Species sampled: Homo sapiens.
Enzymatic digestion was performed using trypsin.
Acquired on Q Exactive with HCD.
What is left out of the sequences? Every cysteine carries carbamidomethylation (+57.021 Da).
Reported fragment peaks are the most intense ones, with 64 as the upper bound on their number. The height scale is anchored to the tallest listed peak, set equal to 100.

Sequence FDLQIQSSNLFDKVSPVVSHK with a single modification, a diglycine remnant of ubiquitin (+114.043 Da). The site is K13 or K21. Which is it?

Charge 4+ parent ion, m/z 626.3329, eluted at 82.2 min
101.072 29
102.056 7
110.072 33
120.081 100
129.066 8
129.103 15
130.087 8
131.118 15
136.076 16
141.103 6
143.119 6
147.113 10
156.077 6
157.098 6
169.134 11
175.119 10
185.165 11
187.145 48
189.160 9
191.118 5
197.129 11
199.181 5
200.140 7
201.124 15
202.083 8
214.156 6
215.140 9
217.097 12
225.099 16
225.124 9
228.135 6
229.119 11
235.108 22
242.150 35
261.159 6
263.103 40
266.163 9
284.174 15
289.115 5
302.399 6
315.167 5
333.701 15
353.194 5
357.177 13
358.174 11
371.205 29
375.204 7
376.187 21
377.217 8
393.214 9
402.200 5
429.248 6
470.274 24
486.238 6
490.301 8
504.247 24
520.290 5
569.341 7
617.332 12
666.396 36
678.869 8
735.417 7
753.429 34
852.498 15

K13 bears the modification, and the peptide is FDLQIQSSNLFDK(+114.04)VSPVVSHK. The assignment to K13 agrees with y3 at 371.205, y6 at 666.396 and y7 at 753.429, while the assignment to K21 does not.

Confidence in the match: 99%
Assigned peaks: 147.113 is y1 | 284.174 is y2 | 371.205 is y3 | 470.274 is y4 | 569.341 is y5 | 666.396 is y6 | 333.701 is y6++ | 753.429 is y7 | 377.217 is y7++ | 852.498 is y8 | 678.869 is y11++ | 735.417 is y12++ | 263.103 is b2 | 376.187 is b3 | 504.247 is b4 | 617.332 is b5 | 129.103 is y1-H2O | 130.087 is y1-NH3 | 266.163 is y2-H2O | 353.194 is y3-H2O | 358.174 is b3-H2O | 486.238 is b4-H2O | 235.108 is a2 | 169.134 is int. PV-CO | 197.129 is int. PV | 200.140 is int. NL-CO | 201.124 is int. DL-CO | 202.083 is int. SN | 214.156 is int. LQ-CO | 225.099 is int. SH | 228.135 is int. NL | 229.119 is int. DL | 242.150 is int. LQ | 261.159 is int. LF | 289.115 is int. SSN | 315.167 is int. SNL | 357.177 is int. DLQ | 375.204 is int. NLF | 402.200 is int. SSNL | 429.248 is int. K(+114.04)VS | 520.290 is int. PVVSH | 101.072 is Imm-Q | 110.072 is Imm-H | 120.081 is Imm-F